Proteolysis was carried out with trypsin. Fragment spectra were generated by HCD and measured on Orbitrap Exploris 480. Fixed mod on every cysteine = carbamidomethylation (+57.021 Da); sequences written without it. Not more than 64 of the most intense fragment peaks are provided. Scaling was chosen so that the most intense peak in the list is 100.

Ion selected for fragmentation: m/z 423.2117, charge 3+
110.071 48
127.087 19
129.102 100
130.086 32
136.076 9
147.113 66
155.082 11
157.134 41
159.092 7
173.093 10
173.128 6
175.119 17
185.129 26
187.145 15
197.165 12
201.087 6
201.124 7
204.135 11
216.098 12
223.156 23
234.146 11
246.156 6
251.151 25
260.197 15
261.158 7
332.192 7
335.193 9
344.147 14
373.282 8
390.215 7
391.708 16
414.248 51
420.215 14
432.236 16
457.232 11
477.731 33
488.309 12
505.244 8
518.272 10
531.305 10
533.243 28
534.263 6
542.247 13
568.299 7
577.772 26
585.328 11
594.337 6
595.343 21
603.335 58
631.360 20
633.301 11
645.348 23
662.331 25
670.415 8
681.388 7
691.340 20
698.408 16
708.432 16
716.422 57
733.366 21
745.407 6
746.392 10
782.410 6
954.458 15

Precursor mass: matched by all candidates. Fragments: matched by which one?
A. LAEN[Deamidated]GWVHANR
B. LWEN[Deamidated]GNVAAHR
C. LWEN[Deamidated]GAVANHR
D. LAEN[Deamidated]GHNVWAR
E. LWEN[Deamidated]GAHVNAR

Best fit: D
Matching the b and y ions to the spectrum gives 9 for A, 3 for B, 3 for C, 13 for D and 4 for E.

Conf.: 99%
Assigned peaks: {"y1 +R": 175.119, "y2 +A": 246.156, "y3 +W": 432.236, "y4 +V": 531.305, "y5 +N": 645.348, "y6 +H": 782.410, "y6^2": 391.708, "y7^2 +G": 420.215, "y8 +N[Deamidated]": 954.458, "y8^2": 477.731, "y9^2 +E": 542.247, "y10^2 +A": 577.772, "b2 +LA": 185.129, "y9-H2O^2": 533.243, "a2": 157.134, "imm(H)": 110.071, "imm(W)": 159.092}